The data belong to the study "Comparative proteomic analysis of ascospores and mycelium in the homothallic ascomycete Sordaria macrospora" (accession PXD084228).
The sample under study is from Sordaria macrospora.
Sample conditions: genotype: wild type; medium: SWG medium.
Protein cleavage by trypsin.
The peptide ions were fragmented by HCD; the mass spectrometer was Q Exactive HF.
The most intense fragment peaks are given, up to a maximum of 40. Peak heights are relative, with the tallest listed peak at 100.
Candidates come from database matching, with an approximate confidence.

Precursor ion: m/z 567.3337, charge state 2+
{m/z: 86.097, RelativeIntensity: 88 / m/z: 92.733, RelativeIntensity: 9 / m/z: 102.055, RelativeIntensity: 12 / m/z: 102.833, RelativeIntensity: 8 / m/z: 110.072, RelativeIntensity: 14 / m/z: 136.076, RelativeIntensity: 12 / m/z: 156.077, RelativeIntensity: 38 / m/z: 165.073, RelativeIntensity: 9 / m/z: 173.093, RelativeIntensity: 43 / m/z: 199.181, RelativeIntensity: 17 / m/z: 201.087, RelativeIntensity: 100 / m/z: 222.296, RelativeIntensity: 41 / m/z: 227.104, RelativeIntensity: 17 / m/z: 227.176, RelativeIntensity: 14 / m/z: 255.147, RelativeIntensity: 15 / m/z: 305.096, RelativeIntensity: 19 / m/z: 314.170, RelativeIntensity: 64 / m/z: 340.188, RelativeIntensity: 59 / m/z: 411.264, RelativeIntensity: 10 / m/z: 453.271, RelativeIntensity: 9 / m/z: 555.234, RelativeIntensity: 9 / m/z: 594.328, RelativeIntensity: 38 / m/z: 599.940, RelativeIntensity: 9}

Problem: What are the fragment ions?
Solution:
156.077 y1 +H
255.147 y2 +V
594.328 y5 +PEL
201.087 b2 +AE
314.170 b3 +L
173.093 a2
199.181 internal LI-28
227.104 internal PE
227.176 internal LI
340.188 internal LPE
453.271 internal ILPE
86.097 immonium L/I
102.055 immonium E
110.072 immonium H

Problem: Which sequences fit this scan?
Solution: AELILPELVH
Confidence: 99%

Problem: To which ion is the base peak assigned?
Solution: Assignment for m/z 201.087: b2, i.e. the first 2 residues (AE), charge 1+.

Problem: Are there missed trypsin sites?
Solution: There are none.

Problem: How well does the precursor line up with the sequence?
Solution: The error is +3.2 ppm, given a calculated m/z of 567.3319.

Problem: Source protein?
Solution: Mitochondrial-processing peptidase subunit alpha (SMACR_00087, A0A8S8ZDQ6), residues 183 to 192.